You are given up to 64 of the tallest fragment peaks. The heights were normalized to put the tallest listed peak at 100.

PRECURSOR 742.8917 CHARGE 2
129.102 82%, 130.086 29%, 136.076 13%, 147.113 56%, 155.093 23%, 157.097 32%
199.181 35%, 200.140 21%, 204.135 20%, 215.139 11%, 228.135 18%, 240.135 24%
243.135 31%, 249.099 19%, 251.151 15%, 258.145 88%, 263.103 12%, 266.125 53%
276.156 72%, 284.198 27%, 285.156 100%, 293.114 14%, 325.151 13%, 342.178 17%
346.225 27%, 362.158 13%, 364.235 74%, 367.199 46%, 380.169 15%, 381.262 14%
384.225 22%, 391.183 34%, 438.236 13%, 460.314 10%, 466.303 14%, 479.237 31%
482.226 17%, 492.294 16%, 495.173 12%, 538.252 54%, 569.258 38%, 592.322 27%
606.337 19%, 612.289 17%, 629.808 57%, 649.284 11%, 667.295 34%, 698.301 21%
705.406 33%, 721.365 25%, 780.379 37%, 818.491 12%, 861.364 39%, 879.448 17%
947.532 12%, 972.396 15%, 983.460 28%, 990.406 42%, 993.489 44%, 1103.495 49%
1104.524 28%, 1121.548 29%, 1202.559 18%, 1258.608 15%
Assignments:
y2-H2O+ 258.145
y1-H2O+ 129.102
b3+ 364.235
y2+ 276.156
y10++ 629.808
y1+ 147.113
y4+ 538.252
internal HQ 266.125
y8+ 993.489
y6+ 780.379
a2+ 199.181
y5+ 667.295
y3+ 391.183
b6+ 705.406
internal HQNV 479.237
internal LE 243.135
y1-NH3+ 130.086
y9+ 1121.548
y9-NH3+ 1104.524
b3-H2O+ 346.225
b5+ 606.337
internal QNV 342.178
y7+ 879.448
b4+ 492.294
y10+ 1258.608
internal IH 251.151
internal HQN 380.169
internal FD 263.103
b8+ 947.532
b7+ 818.491
y5-H2O+ 649.284
internal LE-CO 215.139
Sequence: LIHQNVLEFDEK
Match probability: 99%
Monoisotopic mass: 1483.7671 Da | Explained intensity: 58% | Bonds covered: 10 of 11 | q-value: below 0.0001 | Protein match: Methyltransferase domain protein (HMPREF0397_0624, D5RBN9) | Neutral mass: 1483.769 Da
Probably co-isolated: GVQVIEYESDYGK (2+, m/z 743.86): b2+ 157.097, y2+ 204.135, b3+ 285.156, y3+ 367.199, b4+ 384.225, y4+ 482.226, y5+ 569.258, y6+ 698.301, y7+ 861.364, y8+ 990.406, y9+ 1103.495, y10+ 1202.559

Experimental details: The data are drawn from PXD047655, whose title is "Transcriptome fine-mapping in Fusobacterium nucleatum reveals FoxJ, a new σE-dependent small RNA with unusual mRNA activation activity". Material from Fusobacterium nucleatum subsp. nucleatum ATCC 23726 was analysed. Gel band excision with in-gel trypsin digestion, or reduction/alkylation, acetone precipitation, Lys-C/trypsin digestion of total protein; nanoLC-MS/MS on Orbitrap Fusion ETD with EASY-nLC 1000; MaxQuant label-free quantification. Sample conditions: strain: ATCC 23726; material: cells; genome: NZ_CP028109.1. Proteins were proteolysed with trypsin. Run on Orbitrap Fusion, fragmented with HCD.